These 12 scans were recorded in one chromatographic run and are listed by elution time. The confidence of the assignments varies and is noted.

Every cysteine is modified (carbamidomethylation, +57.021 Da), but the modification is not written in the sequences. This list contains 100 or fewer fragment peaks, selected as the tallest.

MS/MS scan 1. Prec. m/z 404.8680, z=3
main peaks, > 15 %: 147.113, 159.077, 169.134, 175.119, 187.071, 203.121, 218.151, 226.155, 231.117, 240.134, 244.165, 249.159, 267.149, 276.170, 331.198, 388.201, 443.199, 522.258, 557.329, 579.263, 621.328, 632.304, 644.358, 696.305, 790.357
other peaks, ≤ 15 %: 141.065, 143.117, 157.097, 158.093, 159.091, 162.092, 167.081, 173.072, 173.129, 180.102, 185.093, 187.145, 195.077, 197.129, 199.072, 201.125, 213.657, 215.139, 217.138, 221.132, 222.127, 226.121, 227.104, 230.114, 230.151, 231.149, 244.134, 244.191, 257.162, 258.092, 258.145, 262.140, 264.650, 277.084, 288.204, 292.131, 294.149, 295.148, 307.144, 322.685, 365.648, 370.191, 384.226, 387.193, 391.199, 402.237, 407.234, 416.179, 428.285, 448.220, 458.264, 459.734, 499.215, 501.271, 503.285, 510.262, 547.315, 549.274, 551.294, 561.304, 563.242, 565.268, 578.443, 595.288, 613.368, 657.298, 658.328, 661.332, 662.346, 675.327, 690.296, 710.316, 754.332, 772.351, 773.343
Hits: none found
Observed mass: 1211.582 Da

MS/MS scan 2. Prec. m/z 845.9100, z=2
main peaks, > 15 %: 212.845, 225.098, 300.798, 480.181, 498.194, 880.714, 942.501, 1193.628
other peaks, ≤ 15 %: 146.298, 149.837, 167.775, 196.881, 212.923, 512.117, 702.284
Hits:
  HSASDPGPPPVVNSSSR (possible)
Observed mass: 1689.805 Da
Ion assignments: 225.098 is b2; 480.181 is b5-H2O; 498.194 is b5; 942.501 is y9; 1193.628 is y12

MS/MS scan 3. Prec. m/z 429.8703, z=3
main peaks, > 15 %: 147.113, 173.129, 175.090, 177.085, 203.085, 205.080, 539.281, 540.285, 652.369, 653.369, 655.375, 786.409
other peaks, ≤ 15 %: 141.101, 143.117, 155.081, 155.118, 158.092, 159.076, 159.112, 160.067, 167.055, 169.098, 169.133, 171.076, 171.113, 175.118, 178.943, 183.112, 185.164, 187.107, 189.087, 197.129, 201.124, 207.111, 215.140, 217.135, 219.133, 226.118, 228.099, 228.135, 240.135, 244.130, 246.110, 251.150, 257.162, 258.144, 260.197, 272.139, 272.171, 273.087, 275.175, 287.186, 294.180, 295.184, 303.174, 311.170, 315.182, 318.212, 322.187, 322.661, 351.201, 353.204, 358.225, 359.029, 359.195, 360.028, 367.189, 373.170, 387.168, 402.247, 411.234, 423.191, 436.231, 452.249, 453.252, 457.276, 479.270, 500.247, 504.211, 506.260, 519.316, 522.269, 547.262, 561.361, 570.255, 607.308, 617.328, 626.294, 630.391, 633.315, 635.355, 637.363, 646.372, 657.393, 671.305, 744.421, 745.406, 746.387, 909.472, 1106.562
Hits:
  DKEMLTFM[Oxidation]EK (probable)
Chemical formula: C55H90N12O19S2 | Monoisotopic mass: 1286.5887 Da | Precursor mass error: +0.3 ppm | Observed mass: 1286.589 Da
Ion assignments: 147.113 is y1; 226.118 is b2-H2O; 244.130 is b2; 258.144 is y2-H2O; 373.170 is b3; 423.191 is y3; 504.211 is b4; 506.260 is y4-CH4SO; 570.255 is y4; 607.308 is y5-CH4SO; 671.305 is y5

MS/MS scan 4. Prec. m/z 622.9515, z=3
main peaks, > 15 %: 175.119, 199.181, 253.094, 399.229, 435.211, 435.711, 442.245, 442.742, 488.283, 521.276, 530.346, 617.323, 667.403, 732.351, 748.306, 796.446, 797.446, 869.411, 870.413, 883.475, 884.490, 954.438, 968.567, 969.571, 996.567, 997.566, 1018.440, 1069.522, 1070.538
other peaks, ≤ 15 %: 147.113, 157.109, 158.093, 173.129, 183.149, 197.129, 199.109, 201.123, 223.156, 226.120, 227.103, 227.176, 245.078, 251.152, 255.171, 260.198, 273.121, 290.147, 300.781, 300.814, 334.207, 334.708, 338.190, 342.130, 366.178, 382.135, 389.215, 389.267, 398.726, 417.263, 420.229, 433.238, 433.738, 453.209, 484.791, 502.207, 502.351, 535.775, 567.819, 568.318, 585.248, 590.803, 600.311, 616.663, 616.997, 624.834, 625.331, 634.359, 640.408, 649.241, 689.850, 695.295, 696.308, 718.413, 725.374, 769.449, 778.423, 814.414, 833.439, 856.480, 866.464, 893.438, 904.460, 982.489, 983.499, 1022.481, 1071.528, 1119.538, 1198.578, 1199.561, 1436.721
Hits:
  YNSHM[Oxidation]VPEDGSLTCLK (probable)
Chemical formula: C78H123N21O28S2 | Monoisotopic mass: 1865.8288 Da | Precursor mass error: +2.1 ppm | Observed mass: 1865.833 Da
Ion assignments: 147.113 is y1; 260.198 is y2; 420.229 is y3; 502.207 is b4; 521.276 is y4; 634.359 is y5; 649.241 is b5; 748.306 is b6; 778.423 is y7; 893.438 is y8; 1022.481 is y9; 1119.538 is y10

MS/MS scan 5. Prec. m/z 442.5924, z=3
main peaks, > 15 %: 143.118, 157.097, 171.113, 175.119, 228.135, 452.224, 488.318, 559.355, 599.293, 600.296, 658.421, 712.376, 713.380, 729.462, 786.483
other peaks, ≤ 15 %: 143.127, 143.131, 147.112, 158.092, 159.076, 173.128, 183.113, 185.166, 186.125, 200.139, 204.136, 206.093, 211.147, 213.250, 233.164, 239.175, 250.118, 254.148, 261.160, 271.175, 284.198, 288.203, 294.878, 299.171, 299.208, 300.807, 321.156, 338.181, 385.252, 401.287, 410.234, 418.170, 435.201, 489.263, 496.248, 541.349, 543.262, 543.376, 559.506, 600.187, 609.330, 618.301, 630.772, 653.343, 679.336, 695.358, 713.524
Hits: no confident match
Observed mass: 1324.755 Da
Seems to contain ions of: VGAVASLIR (2+), giving 157.097 is b2; 175.119 is y1; 228.135 is b3; 288.203 is y2; 401.287 is y3; 488.318 is y4; 559.355 is y5; 658.421 is y6; 729.462 is y7; 786.483 is y8

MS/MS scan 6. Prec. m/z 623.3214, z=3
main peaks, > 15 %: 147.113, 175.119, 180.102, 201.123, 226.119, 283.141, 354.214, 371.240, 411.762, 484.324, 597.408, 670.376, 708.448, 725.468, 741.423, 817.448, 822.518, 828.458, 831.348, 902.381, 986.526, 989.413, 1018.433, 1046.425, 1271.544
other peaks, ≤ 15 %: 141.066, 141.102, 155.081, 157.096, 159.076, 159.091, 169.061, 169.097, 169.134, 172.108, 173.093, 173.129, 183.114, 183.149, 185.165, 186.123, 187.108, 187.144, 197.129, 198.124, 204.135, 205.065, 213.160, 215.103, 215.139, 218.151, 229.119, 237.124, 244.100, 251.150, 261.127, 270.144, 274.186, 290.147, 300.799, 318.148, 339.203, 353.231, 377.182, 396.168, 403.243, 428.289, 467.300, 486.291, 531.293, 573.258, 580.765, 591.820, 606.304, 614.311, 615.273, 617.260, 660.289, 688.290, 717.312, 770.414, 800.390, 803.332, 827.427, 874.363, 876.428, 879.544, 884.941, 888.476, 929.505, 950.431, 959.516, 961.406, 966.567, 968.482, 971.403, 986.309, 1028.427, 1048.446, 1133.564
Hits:
  VDDERSEASGPQLLPVR (confident)
Chemical formula: C78H130N24O29 | Monoisotopic mass: 1866.9436 Da | Precursor mass error: -0.6 ppm | Protein's organism: Rattus norvegicus | Observed mass: 1866.942 Da
Ion assignments: 141.066 is internal-AS-H2O; 155.081 is internal-GP; 159.076 is internal-AS; 169.134 is internal-PV-CO; 175.119 is y1; 186.123 is y3++; 187.108 is a2; 197.129 is internal-PV; 198.124 is internal-PQ-CO; 215.103 is b2; 226.119 is internal-PQ; 274.186 is y2; 283.141 is internal-GPQ; 339.203 is internal-PQL; 353.231 is y3-H2O; 354.214 is y3-NH3; 371.240 is y3; 403.243 is y7-NH3++; 411.762 is y7++; 467.300 is y4-NH3; 484.324 is y4; 597.408 is y5; 615.273 is b5; 708.448 is y6-NH3; 725.468 is y6; 822.518 is y7; 827.427 is y15++; 831.348 is b7; 876.428 is y16-NH3++; 879.544 is y8; 884.941 is y16++; 902.381 is b8; 966.567 is y9; 971.403 is b9-H2O; 989.413 is b9; 1028.427 is b10-H2O; 1046.425 is b10; 1271.544 is b12
Looks chimeric with: IM[Oxidation]GTSPLQIDR (2+), giving 261.127 is b2; 290.147 is y2; 318.148 is b3; 741.423 is y6; 828.458 is y7; 929.505 is y8; 986.526 is y9; 1133.564 is y10

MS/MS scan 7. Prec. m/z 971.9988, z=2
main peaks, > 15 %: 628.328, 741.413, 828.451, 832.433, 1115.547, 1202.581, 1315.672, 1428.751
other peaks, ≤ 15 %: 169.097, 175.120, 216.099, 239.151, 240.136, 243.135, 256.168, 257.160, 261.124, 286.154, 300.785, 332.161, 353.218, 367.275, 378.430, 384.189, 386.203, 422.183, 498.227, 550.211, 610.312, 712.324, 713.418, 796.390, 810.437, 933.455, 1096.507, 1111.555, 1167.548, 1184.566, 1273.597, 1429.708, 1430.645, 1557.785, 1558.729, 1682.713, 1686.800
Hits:
  KQEELLSPADGIVECVR (confident)
Chemical formula: C82H139N23O29S | Monoisotopic mass: 1941.9830 Da | Precursor mass error: +0.0 ppm | Protein's organism: Rattus norvegicus | Observed mass: 1941.983 Da
Ion assignments: 169.097 is internal-PA; 175.120 is y1; 239.151 is b2-H2O; 240.136 is b2-NH3; 243.135 is internal-EL; 257.160 is b2; 386.203 is b3; 628.328 is b5; 713.418 is a6; 741.413 is b6; 810.437 is b7-H2O; 828.451 is b7; 832.433 is y7; 1111.555 is b10; 1115.547 is y10; 1184.566 is y11-H2O; 1202.581 is y11; 1315.672 is y12; 1428.751 is y13; 1557.785 is y14

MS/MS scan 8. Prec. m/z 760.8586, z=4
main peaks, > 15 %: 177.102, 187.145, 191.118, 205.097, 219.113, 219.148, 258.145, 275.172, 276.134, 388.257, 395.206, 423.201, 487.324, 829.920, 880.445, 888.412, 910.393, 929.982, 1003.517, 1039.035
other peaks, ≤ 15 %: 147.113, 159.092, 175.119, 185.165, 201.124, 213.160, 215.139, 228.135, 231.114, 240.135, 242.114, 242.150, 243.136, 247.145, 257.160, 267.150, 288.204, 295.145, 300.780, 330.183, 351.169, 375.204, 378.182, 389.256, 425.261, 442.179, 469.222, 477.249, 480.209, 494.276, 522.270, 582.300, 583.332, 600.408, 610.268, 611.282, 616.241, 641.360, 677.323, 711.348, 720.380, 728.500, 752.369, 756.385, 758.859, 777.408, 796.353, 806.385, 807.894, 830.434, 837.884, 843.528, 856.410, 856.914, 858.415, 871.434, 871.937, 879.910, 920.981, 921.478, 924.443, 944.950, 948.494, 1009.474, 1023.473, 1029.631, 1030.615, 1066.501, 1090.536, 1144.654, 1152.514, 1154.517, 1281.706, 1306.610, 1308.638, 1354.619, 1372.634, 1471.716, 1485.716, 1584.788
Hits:
  FFM[Oxidation]PAWNLEITGTYAQTEM[Oxidation]GHGTHLR (confident)
Chemical formula: C136H198N36O40S2 | Monoisotopic mass: 3039.4007 Da | Precursor mass error: +1.5 ppm | Observed mass: 3039.405 Da
Ion assignments: 159.092 is immonium W; 175.119 is y1; 267.150 is a2; 288.204 is y2; 295.145 is b2; 378.182 is b3-CH4SO; 425.261 is y3; 442.179 is b3; 583.332 is y5; 610.268 is b5; 677.323 is y12++; 720.380 is y6; 758.859 is y13++; 777.408 is y7; 796.353 is b6; 837.884 is y15++; 856.410 is y16-CH4SO++; 856.914 is y16-CH4SO++ M+1; 879.910 is y16-NH3++; 888.412 is y16++; 910.393 is b7; 924.443 is y8; 944.950 is y17++; 1009.474 is y18++; 1023.473 is b8; 1090.536 is y10-CH4SO; 1152.514 is b9; 1154.517 is y10
Looks chimeric with: GFAFVTFDDHDSVDKIVIQK (3+), giving 147.113 is y1; 205.097 is b2; 275.172 is y2; 276.134 is b3; 388.257 is y3; 423.201 is b4; 487.324 is y4; 522.270 is b5; 600.408 is y5; 728.500 is y6; 843.528 is y7; 1029.631 is y9; 1144.654 is y10; 1281.706 is y11

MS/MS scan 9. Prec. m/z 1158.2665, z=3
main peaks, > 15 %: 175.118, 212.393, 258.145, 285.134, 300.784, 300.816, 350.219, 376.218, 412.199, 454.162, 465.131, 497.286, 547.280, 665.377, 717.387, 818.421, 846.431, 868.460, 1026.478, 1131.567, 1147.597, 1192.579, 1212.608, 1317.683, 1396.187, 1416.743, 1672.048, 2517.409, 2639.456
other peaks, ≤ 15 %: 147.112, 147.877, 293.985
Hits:
  IVHFSVNACLAPICSLHHVAVTTVEGIGNTQK (probable)
Chemical formula: C152H246N44O45S2 | Monoisotopic mass: 3471.7755 Da | Precursor mass error: +0.6 ppm | Protein's organism: Rattus norvegicus | Observed mass: 3471.778 Da
Ion assignments: 147.112 is y1; 258.145 is y2-NH3; 285.134 is internal-HF; 350.219 is b3; 376.218 is y3; 497.286 is b4; 547.280 is y5; 665.377 is b6-H2O; 717.387 is y7; 846.431 is y8; 868.460 is b8; 1147.597 is y11; 1212.608 is b11; 1317.683 is y13; 1416.743 is y14

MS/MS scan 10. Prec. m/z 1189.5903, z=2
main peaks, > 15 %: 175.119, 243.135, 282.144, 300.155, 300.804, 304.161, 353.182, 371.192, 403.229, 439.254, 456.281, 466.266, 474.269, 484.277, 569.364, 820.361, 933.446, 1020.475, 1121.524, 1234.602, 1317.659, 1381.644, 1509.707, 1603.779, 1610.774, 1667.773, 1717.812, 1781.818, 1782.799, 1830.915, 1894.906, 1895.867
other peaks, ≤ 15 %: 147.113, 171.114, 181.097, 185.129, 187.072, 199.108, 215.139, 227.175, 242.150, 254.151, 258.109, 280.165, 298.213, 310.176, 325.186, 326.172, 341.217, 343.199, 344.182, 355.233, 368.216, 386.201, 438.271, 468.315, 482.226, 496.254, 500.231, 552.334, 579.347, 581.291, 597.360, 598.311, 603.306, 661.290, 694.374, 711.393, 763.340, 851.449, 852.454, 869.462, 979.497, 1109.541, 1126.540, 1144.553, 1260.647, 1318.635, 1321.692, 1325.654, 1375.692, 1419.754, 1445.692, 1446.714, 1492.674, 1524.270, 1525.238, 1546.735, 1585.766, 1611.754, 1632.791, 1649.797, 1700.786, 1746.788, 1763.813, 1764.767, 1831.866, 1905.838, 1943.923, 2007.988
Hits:
  EGLALINGTQM[Oxidation]ITSLGCEAVER (confident)
Chemical formula: C98H168N28O36S2 | Monoisotopic mass: 2377.1617 Da | Precursor mass error: +1.8 ppm | Protein's organism: Rattus norvegicus | Observed mass: 2377.166 Da
Ion assignments: 171.114 is internal-GL; 175.119 is y1; 185.129 is internal-LA; 187.072 is b2; 215.139 is internal-IT; 227.175 is internal-LI; 242.150 is internal-GLA; 282.144 is b3-H2O; 298.213 is internal-LAL; 300.155 is b3; 304.161 is y2; 341.217 is internal-LIN; 343.199 is a4; 353.182 is b4-H2O; 355.233 is internal-GLAL; 371.192 is b4; 386.201 is y3-NH3; 403.229 is y3; 456.281 is a5; 466.266 is b5-H2O; 474.269 is y4; 484.277 is b5; 569.364 is a6; 579.347 is b6-H2O; 597.360 is b6; 603.306 is y5; 694.374 is b7-NH3; 763.340 is y6; 820.361 is y7; 852.454 is b9-NH3; 933.446 is y8; 1020.475 is y9; 1121.524 is y10; 1234.602 is y11; 1381.644 is y12; 1492.674 is y13-NH3; 1509.707 is y13; 1603.779 is y15-CH4SO; 1667.773 is y15; 1717.812 is y16-CH4SO; 1763.813 is y16-H2O; 1781.818 is y16; 1894.906 is y17; 2007.988 is y18

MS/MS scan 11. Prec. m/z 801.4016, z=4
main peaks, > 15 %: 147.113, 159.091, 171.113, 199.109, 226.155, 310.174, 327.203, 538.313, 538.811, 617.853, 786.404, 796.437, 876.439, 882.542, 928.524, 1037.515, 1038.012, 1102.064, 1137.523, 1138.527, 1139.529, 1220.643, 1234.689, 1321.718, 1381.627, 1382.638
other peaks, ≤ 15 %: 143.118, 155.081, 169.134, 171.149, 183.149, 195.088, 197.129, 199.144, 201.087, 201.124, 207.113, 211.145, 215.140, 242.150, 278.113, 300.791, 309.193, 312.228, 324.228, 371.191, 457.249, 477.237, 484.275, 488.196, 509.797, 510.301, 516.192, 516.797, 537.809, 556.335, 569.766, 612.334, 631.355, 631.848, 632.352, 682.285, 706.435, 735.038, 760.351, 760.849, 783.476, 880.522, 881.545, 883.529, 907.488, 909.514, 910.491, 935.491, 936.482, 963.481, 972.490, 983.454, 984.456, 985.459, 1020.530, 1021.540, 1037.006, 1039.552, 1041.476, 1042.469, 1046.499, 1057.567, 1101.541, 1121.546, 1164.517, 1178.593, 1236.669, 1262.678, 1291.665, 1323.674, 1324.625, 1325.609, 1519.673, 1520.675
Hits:
  VAAELQAGTCYINNYNVSPVELPFGGYKK (probable)
Chemical formula: C145H220N36O44S | Monoisotopic mass: 3201.5805 Da | Precursor mass error: -1.0 ppm | Protein's organism: Rattus norvegicus | Observed mass: 3201.577 Da
Ion assignments: 143.118 is a2; 147.113 is y1; 171.113 is b2; 242.150 is b3; 371.191 is b4; 484.275 is b5; 612.334 is b6; 617.853 is y11++; 796.437 is y7; 909.514 is y8; 963.481 is y17++; 983.454 is b10-H2O; 984.456 is b10-NH3; 985.459 is b10-NH3 M+1; 1021.540 is y9-NH3; 1164.517 is b11; 1234.689 is y11; 1321.718 is y12

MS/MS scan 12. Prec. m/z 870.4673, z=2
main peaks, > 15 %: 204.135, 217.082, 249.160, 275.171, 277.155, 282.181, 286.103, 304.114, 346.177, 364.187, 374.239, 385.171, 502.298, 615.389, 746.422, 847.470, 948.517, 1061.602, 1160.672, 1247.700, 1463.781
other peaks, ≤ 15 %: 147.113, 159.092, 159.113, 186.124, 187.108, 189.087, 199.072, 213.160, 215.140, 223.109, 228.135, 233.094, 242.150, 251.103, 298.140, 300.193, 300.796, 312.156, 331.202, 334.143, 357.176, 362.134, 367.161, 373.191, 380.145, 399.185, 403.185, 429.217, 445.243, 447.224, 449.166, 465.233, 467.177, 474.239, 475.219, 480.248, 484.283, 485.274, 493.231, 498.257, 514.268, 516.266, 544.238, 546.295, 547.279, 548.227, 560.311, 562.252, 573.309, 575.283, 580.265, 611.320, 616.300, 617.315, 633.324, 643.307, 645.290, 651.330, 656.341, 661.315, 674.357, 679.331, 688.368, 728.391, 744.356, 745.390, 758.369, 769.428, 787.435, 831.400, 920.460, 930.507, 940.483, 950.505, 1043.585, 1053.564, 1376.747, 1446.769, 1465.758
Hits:
  LYSESVLTTMLQVAGK (confident)
Chemical formula: C77H130N18O25S | Monoisotopic mass: 1738.9175 Da | Precursor mass error: +1.4 ppm | Protein's organism: Rattus norvegicus | Observed mass: 1738.920 Da
Ion assignments: 147.113 is y1; 186.124 is y2-H2O; 187.108 is y2-NH3; 189.087 is internal-SE-CO; 199.072 is internal-SE-H2O; 204.135 is y2; 213.160 is internal-VL; 215.140 is internal-LT; 217.082 is internal-SE; 223.109 is internal-YS-CO; 228.135 is internal-QV; 233.094 is internal-TM; 242.150 is internal-LQ; 249.160 is a2; 251.103 is internal-YS; 275.171 is y3; 277.155 is b2; 282.181 is internal-SVL-H2O; 286.103 is internal-SES-H2O; 300.193 is internal-SVL; 304.114 is internal-SES; 334.143 is internal-TTM; 346.177 is b3-H2O; 362.134 is internal-YSE-H2O; 364.187 is b3; 373.191 is internal-MLQ; 374.239 is y4; 380.145 is internal-YSE; 403.185 is internal-SESV; 447.224 is internal-LTTM; 465.233 is a4; 467.177 is internal-YSES; 474.239 is internal-TMLQ; 475.219 is b4-H2O; 485.274 is y5-NH3; 493.231 is b4; 502.298 is y5; 562.252 is b5-H2O; 580.265 is b5; 651.330 is a6; 661.315 is b6-H2O; 679.331 is b6; 746.422 is y7; 847.470 is y8; 930.507 is y9-H2O; 948.517 is y9; 1043.585 is y10-H2O; 1061.602 is y10; 1160.672 is y11; 1247.700 is y12; 1376.747 is y13; 1463.781 is y14; 1465.758 is b13

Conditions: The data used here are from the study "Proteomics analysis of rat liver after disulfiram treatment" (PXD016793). The sample comes from Rattus norvegicus. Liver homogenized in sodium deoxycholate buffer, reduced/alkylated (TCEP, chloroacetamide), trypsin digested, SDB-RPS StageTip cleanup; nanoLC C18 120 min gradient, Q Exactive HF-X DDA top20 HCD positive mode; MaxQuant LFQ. Sample conditions: strain: Sprague-Dawley; material: liver; treatment: disulfiram; dose: 100 mg/kg body weight; medium: standard diet; time: 12 weeks. Peptides were produced with trypsin as the protease. The peptide ions were fragmented by HCD.